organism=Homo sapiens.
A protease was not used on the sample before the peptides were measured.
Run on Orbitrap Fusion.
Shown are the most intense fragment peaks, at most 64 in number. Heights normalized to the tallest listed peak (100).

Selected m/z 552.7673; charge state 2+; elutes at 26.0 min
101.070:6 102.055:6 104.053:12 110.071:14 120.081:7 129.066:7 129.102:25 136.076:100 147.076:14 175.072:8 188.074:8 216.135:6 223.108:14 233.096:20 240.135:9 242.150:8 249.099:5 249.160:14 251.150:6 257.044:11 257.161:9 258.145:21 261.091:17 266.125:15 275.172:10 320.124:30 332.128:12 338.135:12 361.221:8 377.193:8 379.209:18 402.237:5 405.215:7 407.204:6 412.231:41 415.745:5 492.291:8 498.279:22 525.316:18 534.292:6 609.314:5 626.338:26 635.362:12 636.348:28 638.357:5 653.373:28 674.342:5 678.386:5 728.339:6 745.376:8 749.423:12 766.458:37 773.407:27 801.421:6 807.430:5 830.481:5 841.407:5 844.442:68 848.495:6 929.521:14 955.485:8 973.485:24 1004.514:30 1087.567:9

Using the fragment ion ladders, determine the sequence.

With a charge of 2+, the precursor at m/z 552.7673 amounts to 1103.520 Da as a neutral molecule.

y series, C-terminal residue first, counted from water plus a proton (19.018):
y? 361.221: +342.203 = an unresolved gap
y? 498.279: +137.058 = H
y? 626.338: +128.059 = Q
y? 773.407: +147.069 = F
y? 844.442: +71.035 = A
y? 973.485: +129.043 = E
Going from the last y ion to the whole peptide (MH+): 131.04 = M

Series: b; read from: N-terminus; start: a proton (1.007):
b2 261.091: +260.084 = possibly E + M (order not shown)
b3 332.128: +71.037 = A

That gives MEAFQH[342.203 Da]; these steps do not settle the rest.

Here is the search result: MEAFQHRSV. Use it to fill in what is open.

- RSV: calculated 342.202, observed 342.203
Calculated mass 1103.518 Da; observed 1103.520 Da.

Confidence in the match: confident, 99%
Labelled peaks: {"y7": 844.442, "y6": 773.407, "y5": 626.338, "y8": 973.485, "y4": 498.279, "a2": 233.096, "b2": 261.091, "H immonium": 110.071, "b3": 332.128, "M immonium": 104.053, "y3": 361.221, "F immonium": 120.081, "Q immonium": 101.070, "E immonium": 102.055, "y5-NH3": 609.314}
Likely also present: SSYLQIHQK, charge 2, m/z 552.30; its peaks: b2 175.072, y2 275.172, b3 338.135, y3 412.231, y4 525.316, y5 653.373, y6 766.458, y7 929.521